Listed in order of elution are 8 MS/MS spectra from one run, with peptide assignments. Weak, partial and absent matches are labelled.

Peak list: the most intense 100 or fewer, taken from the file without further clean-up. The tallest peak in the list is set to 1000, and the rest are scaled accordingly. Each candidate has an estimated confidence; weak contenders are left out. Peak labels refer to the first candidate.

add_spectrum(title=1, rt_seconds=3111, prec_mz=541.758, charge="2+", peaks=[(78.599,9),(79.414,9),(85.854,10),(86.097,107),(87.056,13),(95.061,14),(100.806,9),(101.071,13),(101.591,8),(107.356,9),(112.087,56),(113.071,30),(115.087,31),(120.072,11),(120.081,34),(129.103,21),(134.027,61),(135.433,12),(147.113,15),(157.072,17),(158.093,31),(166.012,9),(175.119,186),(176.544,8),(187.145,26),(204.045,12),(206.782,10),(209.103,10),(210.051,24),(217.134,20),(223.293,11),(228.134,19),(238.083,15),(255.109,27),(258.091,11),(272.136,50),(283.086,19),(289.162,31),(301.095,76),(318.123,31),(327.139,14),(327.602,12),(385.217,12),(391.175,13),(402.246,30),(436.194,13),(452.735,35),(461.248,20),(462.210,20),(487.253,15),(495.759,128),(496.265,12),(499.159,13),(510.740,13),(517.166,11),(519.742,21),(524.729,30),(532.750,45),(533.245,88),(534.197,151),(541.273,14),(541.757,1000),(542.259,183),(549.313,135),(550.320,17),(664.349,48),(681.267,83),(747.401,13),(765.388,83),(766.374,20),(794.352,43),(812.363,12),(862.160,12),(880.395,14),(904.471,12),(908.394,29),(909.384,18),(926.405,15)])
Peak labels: 175.12 -> y1 +R, 289.16 -> y2 +N, 402.25 -> y3 +L, 549.31 -> y4 +F, 765.39 -> y6 +TD, 318.12 -> b2 +C[+57.0215]R[+0.9840], 534.20 -> b4 +TD, 681.27 -> b5 +F, 794.35 -> b6 +L, 908.39 -> b7 +N, 158.09 -> y1-NH3, 272.14 -> y2-NH3, 385.22 -> y3-NH3, 904.47 -> y7-H2O, 452.74 -> y7-H2O++, 301.10 -> b2-NH3, 517.17 -> b4-NH3, 391.18 -> a3, 880.40 -> a7, 532.75 -> prec-H2O++, 533.25 -> prec-NH3++, 541.76 -> prec++, 228.13 -> int. LN, 86.10 -> immonium L/I, 87.06 -> immonium N, 112.09 -> immonium R-NH3, 120.08 -> immonium F, 542.26 -> prec++ M+1, 550.32 -> y4 M+1
Best hit: C[+57.0215]R[+0.9840]TDFLNR (long shot, 30%)

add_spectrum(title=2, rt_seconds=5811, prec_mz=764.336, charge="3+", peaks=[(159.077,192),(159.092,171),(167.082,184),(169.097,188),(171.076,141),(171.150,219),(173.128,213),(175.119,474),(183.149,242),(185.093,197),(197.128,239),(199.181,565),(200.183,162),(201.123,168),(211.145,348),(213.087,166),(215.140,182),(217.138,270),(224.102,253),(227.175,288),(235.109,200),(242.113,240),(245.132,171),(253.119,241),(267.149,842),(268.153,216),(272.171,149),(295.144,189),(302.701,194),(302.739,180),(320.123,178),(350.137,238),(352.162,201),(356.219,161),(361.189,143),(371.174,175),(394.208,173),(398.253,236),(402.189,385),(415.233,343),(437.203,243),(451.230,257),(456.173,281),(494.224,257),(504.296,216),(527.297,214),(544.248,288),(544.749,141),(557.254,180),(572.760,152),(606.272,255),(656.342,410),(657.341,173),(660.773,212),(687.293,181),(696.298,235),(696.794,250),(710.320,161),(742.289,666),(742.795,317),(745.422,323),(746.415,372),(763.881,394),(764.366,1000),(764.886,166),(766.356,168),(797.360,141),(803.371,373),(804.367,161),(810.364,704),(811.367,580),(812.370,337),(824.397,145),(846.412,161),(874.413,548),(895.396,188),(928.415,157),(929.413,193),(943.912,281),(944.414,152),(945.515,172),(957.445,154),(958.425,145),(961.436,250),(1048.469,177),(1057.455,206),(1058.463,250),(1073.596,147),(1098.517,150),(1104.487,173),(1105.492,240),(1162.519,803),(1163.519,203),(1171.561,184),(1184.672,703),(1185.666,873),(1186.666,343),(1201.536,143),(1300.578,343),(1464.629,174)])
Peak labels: 253.12 -> y2 +FS, 437.20 -> y4 +PS, 494.22 -> y5 +G, 398.25 -> b3 +RLQ, 527.30 -> b4 +E, 656.34 -> b5 +E, 803.37 -> b6 +M[+15.9949], 402.19 -> b6++, 874.41 -> b7 +A, 961.44 -> b8 +S, 1048.47 -> b9 +S, 1105.49 -> b10 +G, 1162.52 -> b11 +G, 1464.63 -> b15, 235.11 -> y2-H2O, 544.25 -> b10-H2O++, 1098.52 -> b11-CH4SO, 572.76 -> b11-H2O++, 846.41 -> a7, 224.10 -> int. GPS-H2O, 242.11 -> int. GPS, 544.75 -> b10-H2O++ M+1, 657.34 -> b5 M+1, 804.37 -> b6 M+1, 1163.52 -> b11 M+1
Best hit: RLQEEM[+15.9949]ASSGGMGGGFGQGPSFS as its M+1 isotope (near certain, 99%)
Modifications: oxidation on M6 | From protein: Mitochondrial import inner membrane translocase subunit tim-13 (tin-13, O45319)

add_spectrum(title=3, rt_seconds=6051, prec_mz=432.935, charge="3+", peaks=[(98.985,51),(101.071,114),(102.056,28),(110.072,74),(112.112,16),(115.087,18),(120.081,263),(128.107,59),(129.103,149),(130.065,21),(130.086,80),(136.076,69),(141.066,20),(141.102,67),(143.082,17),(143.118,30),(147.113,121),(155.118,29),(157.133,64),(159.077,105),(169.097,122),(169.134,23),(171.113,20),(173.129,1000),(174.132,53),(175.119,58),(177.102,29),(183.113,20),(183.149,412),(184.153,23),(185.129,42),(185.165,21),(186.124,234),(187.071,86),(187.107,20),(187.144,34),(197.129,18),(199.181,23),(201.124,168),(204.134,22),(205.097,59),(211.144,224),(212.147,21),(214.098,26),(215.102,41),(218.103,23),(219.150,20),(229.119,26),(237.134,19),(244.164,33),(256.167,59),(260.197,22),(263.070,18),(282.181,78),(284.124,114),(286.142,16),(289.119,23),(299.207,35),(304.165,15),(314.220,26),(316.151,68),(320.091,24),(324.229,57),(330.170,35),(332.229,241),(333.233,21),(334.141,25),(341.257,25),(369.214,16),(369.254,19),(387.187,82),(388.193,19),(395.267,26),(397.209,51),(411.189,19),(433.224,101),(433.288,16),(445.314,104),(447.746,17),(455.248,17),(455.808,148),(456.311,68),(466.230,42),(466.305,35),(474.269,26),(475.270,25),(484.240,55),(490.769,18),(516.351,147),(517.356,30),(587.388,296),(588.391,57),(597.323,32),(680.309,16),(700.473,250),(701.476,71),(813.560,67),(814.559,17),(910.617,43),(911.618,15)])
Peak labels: 147.11 -> y1 +K, 332.23 -> y2 +K[+57.0215], 445.31 -> y3 +I, 516.35 -> y4 +A, 587.39 -> y5 +A, 700.47 -> y6 +L, 813.56 -> y7 +I, 910.62 -> y8 +P, 455.81 -> y8++, 201.12 -> b2 +TV, 316.15 -> b3 +D, 387.19 -> b4 +A, 484.24 -> b5 +P, 597.32 -> b6 +I, 129.10 -> y1-H2O, 130.09 -> y1-NH3, 314.22 -> y2-H2O, 183.11 -> b2-H2O, 466.23 -> b5-H2O, 173.13 -> a2, 115.09 -> int. AA-CO, 141.10 -> int. AP-CO, 143.08 -> int. AA, 157.13 -> int. LA-CO, 159.08 -> int. DA-CO, 169.10 -> int. AP, 183.15 -> int. PI-CO, 185.13 -> int. LA, 187.07 -> int. DA, 187.11 -> int. VD-CO, 211.14 -> int. PI, 215.10 -> int. VD, 256.17 -> int. LAA, 282.18 -> int. API, 284.12 -> int. DAP, 286.14 -> int. VDA, 299.21 -> int. IK[+57.0215], 324.23 -> int. PIL, 395.27 -> int. APIL, 397.21 -> int. DAPI, 466.31 -> int. PILAA, 174.13 -> a2 M+1, 184.15 -> int. PI-CO M+1, 212.15 -> int. PI M+1, 333.23 -> y2 M+1, 388.19 -> b4 M+1, 456.31 -> y8++ M+1, 517.36 -> y4 M+1, 588.39 -> y5 M+1, 701.48 -> y6 M+1, 814.56 -> y7 M+1, 911.62 -> y8 M+1
Best hit: TVDAPILAAIK[+57.0215]K (likely, 75%)

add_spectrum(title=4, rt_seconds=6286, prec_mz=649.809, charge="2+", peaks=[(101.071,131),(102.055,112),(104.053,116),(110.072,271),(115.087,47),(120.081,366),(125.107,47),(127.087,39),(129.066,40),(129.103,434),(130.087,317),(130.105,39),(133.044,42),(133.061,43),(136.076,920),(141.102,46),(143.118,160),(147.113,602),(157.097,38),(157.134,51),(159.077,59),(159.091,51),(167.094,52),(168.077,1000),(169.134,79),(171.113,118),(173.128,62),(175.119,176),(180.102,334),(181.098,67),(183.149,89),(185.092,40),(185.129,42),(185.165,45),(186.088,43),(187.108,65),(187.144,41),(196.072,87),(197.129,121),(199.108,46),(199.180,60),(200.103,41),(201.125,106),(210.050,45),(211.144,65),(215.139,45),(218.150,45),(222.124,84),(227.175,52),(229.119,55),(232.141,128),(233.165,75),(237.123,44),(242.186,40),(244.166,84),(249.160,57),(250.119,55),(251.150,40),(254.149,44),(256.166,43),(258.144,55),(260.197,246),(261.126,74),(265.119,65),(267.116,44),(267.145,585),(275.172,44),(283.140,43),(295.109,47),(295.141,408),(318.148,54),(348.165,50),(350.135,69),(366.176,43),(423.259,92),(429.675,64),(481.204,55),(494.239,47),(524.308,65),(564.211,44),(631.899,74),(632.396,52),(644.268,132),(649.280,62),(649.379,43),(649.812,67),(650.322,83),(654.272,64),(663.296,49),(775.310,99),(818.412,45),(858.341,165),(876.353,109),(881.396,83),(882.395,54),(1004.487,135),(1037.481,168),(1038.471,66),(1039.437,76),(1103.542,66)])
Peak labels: 175.12 -> y1 +R, 232.14 -> y2 +G, 494.24 -> y4 +FD, 654.27 -> y5 +C[+57.0215], 881.40 -> y7 +NL, 1037.48 -> y9 +GV, 261.13 -> b2 +LM[+15.9949], 318.15 -> b3 +G, 197.13 -> b2-CH4SO, 254.15 -> b3-CH4SO, 104.05 -> immonium M, 120.08 -> immonium F, 133.04 -> immonium C(cam), 882.40 -> y7 M+1
Best hit: LM[+15.9949]GVNLC[+57.0215]FDGR as its M+1 isotope (likely, 65%)

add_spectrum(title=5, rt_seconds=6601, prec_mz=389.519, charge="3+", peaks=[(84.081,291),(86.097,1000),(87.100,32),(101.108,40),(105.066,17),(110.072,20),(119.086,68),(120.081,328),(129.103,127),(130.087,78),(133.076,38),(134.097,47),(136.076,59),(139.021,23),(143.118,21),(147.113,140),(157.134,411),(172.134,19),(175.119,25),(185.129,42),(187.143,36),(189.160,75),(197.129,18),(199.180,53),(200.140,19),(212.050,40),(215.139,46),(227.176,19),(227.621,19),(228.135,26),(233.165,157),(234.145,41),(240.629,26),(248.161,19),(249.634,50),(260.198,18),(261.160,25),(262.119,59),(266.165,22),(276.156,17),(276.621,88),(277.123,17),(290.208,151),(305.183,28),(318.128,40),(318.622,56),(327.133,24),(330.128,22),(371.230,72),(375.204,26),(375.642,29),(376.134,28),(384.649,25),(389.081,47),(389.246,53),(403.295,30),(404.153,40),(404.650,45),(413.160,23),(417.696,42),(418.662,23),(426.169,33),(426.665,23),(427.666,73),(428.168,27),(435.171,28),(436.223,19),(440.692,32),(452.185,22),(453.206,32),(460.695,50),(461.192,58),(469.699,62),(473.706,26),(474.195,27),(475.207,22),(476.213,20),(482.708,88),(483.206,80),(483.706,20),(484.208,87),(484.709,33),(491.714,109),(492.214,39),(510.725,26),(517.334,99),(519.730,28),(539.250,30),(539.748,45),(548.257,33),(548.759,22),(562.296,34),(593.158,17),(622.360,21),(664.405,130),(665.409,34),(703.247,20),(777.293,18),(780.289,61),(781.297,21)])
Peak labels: 147.11 -> y1 +K, 234.15 -> y2 +S, 305.18 -> y3 +A, 384.65 -> y6++ +D[+37.9469]YF, 435.17 -> y7++ +T, 491.71 -> y8++ +L, 548.26 -> y9++ +I, 185.13 -> b2 +AI, 129.10 -> y1-H2O, 130.09 -> y1-NH3, 375.64 -> y6-H2O++, 376.13 -> y6-NH3++, 426.17 -> y7-H2O++, 482.71 -> y8-H2O++, 539.25 -> y9-H2O++, 539.75 -> y9-NH3++, 157.13 -> a2, 187.14 -> int. LT-CO, 197.13 -> int. LT-H2O, 199.18 -> int. IL-CO, 215.14 -> int. LT, 227.18 -> int. IL, 84.08 -> immonium K-NH3, 86.10 -> immonium L/I, 101.11 -> immonium K, 120.08 -> immonium F, 136.08 -> immonium Y, 87.10 -> immonium L/I M+1, 483.21 -> y8-H2O++ M+1, 483.71 -> y8-H2O++ M+2, 492.21 -> y8++ M+1, 548.76 -> y9++ M+1
Best hit: AILTDYFASK, carrying a calcium ion in place of two protons (+37.947 Da) at an undetermined site (very likely, 90%)
From protein: Small ribosomal subunit protein eS12 (rps-12, P49196)

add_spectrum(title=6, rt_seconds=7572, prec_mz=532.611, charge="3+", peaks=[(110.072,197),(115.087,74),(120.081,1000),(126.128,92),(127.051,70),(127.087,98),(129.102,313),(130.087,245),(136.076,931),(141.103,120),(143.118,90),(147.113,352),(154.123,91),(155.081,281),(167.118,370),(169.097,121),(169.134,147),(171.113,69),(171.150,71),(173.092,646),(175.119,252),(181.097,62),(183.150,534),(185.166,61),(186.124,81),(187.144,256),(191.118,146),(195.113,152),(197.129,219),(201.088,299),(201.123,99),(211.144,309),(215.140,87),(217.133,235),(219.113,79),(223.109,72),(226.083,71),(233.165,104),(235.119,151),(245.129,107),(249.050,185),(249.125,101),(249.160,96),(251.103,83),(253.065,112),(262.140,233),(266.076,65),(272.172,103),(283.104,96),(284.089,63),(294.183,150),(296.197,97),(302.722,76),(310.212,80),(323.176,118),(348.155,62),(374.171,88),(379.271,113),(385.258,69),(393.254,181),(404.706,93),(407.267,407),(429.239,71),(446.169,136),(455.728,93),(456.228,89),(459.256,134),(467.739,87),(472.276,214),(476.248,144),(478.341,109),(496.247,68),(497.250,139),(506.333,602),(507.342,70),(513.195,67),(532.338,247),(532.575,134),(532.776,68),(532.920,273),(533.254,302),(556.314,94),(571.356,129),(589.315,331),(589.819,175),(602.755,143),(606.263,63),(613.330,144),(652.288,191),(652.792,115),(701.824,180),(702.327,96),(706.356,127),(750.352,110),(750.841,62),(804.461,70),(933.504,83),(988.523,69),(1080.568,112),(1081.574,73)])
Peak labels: 147.11 -> y1 +K, 262.14 -> y2 +D, 472.28 -> y4 +PL, 804.46 -> y6 +K[+57.0215]F, 933.50 -> y7 +E, 1080.57 -> y8 +F, 589.32 -> y9++ +P, 201.09 -> b2 +AE, 348.16 -> b3 +F, 129.10 -> y1-H2O, 130.09 -> y1-NH3, 173.09 -> a2, 374.17 -> int. PFE, 706.36 -> int. PFEK[+57.0215]F, 120.08 -> immonium F, 589.82 -> y9++ M+1, 1081.57 -> y8 M+1
Best hit: AEFAPFEK[+57.0215]FPLDK (likely, 75%)

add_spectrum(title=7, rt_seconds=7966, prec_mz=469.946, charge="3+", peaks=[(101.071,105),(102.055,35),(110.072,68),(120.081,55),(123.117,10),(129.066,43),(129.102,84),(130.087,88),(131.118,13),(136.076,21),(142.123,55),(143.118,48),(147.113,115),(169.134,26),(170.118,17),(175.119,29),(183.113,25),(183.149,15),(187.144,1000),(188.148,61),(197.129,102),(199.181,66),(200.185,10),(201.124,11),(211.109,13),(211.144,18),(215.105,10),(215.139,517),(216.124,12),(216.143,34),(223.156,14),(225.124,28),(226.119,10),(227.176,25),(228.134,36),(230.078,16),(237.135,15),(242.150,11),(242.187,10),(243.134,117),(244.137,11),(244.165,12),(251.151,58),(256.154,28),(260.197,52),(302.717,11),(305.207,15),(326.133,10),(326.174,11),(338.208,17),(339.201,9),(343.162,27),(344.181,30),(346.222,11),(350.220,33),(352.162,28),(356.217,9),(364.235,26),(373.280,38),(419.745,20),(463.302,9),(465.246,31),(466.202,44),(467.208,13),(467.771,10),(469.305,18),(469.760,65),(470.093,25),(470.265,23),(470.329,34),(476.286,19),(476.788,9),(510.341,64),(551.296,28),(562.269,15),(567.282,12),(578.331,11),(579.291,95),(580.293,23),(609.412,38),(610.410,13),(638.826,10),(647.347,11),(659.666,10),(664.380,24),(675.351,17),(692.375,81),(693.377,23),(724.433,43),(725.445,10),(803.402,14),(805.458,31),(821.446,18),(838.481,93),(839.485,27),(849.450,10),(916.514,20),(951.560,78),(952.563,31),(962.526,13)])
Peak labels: 147.11 -> y1 +K, 260.20 -> y2 +I, 373.28 -> y3 +L, 187.14 -> y3++, 510.34 -> y4 +H, 609.41 -> y5 +V, 305.21 -> y5++, 724.43 -> y6 +D, 838.48 -> y7 +N, 419.75 -> y7++, 951.56 -> y8 +L, 476.29 -> y8++, 215.14 -> b2 +TI, 344.18 -> b3 +E, 129.10 -> y1-H2O, 130.09 -> y1-NH3, 242.19 -> y2-H2O, 821.45 -> y7-NH3, 467.77 -> y8-NH3++, 197.13 -> b2-H2O, 326.17 -> b3-H2O, 199.18 -> int. IL-CO, 215.11 -> int. DV, 223.16 -> int. HL-CO, 225.12 -> int. IE-H2O, 227.18 -> int. IL, 228.13 -> int. LN, 230.08 -> int. ND, 237.14 -> int. VH, 243.13 -> int. IE, 251.15 -> int. HL, 338.21 -> int. IEI-H2O, 343.16 -> int. LND, 350.22 -> int. VHL, 352.16 -> int. DVH, 356.22 -> int. IEI, 364.24 -> int. HLI, 463.30 -> int. VHLI, 465.25 -> int. DVHL, 466.20 -> int. NDVH, 469.31 -> int. IEIL, 102.06 -> immonium E, 110.07 -> immonium H, 200.19 -> int. IL-CO M+1, 216.14 -> b2 M+1, 244.14 -> int. IE M+1, 467.21 -> int. NDVH M+1, 476.79 -> y8++ M+1, 610.41 -> y5 M+1, 839.49 -> y7 M+1, 952.56 -> y8 M+1
Best hit: TIEILNDVHLIK (near certain, 99%)
Modifications: none | From protein: Large ribosomal subunit protein uL10 (rplp-0, Q93572)

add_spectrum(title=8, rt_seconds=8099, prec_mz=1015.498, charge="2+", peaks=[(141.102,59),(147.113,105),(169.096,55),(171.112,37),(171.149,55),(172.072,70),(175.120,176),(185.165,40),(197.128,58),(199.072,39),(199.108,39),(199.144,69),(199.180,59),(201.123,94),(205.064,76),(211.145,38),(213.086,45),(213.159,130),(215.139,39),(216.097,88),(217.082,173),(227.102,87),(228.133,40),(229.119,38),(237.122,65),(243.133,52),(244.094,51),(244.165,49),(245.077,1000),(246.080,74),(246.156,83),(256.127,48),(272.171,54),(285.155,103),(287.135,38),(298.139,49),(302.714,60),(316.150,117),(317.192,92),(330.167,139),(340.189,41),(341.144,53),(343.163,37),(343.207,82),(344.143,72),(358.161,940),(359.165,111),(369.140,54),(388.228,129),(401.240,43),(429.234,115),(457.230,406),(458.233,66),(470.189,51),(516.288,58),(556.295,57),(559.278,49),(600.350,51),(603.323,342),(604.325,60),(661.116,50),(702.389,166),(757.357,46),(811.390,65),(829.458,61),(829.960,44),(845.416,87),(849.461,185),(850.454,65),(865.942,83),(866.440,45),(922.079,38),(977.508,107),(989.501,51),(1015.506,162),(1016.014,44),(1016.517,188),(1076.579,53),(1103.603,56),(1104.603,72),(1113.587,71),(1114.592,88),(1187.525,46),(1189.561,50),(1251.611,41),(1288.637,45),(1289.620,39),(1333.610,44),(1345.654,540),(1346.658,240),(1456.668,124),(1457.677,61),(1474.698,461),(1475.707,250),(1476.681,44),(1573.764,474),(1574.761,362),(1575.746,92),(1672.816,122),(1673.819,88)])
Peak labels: 175.12 -> y1 +R, 246.16 -> y2 +A, 317.19 -> y3 +A, 388.23 -> y4 +A, 516.29 -> y5 +Q, 603.32 -> y6 +S, 702.39 -> y7 +V, 849.46 -> y8 +F, 977.51 -> y9 +Q, 1076.58 -> y10 +V, 1288.64 -> y12 +N[-17.0265]D, 1345.65 -> y13 +G, 1474.70 -> y14 +E, 1573.76 -> y15 +V, 1672.82 -> y16 +V, 245.08 -> b2 +DE, 358.16 -> b3 +I, 457.23 -> b4 +V, 556.30 -> b5 +V, 1456.67 -> y14-H2O, 217.08 -> a2, 330.17 -> a3, 429.23 -> a4, 171.15 -> int. VV-CO, 185.17 -> int. IV-CO, 199.14 -> int. VV, 201.12 -> int. VE-CO, 213.16 -> int. IV, 215.14 -> int. EI-CO, 216.10 -> int. SQ, 228.13 -> int. VQ, 229.12 -> int. VE, 243.13 -> int. EI, 287.14 -> int. SQA, 343.16 -> int. DVQ, 369.14 -> int. GN[-17.0265]DV, 246.08 -> b2 M+1, 359.17 -> b3 M+1, 458.23 -> b4 M+1, 604.33 -> y6 M+1, 1346.66 -> y13 M+1, 1457.68 -> y14-H2O M+1, 1475.71 -> y14 M+1, 1574.76 -> y15 M+1, 1673.82 -> y16 M+1
Best hit: DEIVVEGN[-17.0265]DVQFVSQAAAR (likely, 75%)

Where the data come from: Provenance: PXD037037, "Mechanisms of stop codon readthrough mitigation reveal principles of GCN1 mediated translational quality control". Organisms in this study: Caenorhabditis elegans and Homo sapiens. Protease: trypsin. Precursors were fragmented using HCD; instrument: Q Exactive HF.